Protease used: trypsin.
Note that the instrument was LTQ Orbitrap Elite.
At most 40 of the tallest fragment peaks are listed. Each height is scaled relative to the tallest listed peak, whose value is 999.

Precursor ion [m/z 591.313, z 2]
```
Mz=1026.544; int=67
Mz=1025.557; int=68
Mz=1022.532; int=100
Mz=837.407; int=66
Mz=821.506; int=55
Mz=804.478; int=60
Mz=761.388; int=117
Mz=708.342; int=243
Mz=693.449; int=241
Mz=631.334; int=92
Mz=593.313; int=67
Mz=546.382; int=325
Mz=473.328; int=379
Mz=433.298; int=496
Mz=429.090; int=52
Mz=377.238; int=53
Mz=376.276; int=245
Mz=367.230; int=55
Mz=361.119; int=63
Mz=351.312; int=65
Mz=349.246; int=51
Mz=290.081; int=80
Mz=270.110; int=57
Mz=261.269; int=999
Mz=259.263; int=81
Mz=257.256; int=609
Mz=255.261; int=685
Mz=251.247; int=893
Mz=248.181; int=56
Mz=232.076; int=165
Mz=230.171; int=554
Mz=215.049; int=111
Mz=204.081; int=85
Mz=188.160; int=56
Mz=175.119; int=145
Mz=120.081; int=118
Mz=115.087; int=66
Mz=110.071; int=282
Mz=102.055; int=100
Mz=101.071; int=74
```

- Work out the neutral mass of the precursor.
  Subtract 1.00728 from the m/z and multiply the result by 2: 1180.611 Da.

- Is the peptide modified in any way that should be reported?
  Yep: carbamidomethylation on C2 and a TMT 6/10/11-plex tag on K8.

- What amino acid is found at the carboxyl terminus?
  K, lysine.

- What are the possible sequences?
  {"AC[Carbamidomethyl]EQFLGK[TMT6plex]": "very strong"}

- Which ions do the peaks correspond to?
    230.171 whole tag
  433.298 y2
  546.382 y3
  376.276 y1
  693.449 y4
  232.076 b2
  120.081 immonium F
  102.055 immonium E
  204.081 a2
  101.071 immonium Q
  361.119 b3
  804.478 y5-NH3
  821.506 y5

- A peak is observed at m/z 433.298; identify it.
  At m/z 433.298 the ion is y2, which denotes the last 2 residues (GK), charge 1+.